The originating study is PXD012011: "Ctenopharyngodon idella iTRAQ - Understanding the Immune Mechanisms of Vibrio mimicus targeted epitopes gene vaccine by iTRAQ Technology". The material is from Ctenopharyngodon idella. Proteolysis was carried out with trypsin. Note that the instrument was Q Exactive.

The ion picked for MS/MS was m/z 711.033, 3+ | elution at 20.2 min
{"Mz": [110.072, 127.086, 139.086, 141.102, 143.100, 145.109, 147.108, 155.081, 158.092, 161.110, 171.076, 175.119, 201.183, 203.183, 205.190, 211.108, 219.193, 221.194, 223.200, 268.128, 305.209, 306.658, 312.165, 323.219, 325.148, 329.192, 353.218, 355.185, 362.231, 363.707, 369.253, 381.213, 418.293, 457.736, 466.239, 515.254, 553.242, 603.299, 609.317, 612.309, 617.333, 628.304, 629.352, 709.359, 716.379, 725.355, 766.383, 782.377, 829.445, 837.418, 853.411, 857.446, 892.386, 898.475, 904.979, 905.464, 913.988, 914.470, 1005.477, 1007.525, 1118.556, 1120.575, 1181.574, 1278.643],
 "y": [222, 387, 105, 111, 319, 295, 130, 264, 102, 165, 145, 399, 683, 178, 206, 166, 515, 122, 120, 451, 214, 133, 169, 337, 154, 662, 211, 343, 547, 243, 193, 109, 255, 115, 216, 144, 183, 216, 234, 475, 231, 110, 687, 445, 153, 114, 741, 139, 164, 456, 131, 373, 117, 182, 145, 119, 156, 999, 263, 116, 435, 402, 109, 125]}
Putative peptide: [+304.2054]-GPP[+15.9949]GPMGPP[+15.9949]GLAGPPGEPGR
Confidence in the match: 0.70
Alternative assignments: nothing close
Ion assignments: 175.119 y1; 329.192 y3; 515.254 y5; 612.309 y6; 306.658 y6++; 709.359 y7; 355.185 y7++; 766.383 y8; 837.418 y9; 1007.525 y11; 1120.575 y12; 609.317 y13++; 362.231 b1; 629.352 b4; 857.446 b6; 914.470 b7; 158.092 y1-NH3; 312.165 y3-NH3; 127.086 int(GP-CO); 155.081 int(GP); 171.076 int(P[+15.9949]G); 211.108 int(PP[+15.9949]); 268.128 int(PP[+15.9949]G); 325.148 int(GPP[+15.9949]G); 381.213 int(PP[+15.9949]GL); 553.242 int(PP[+15.9949]GPMG)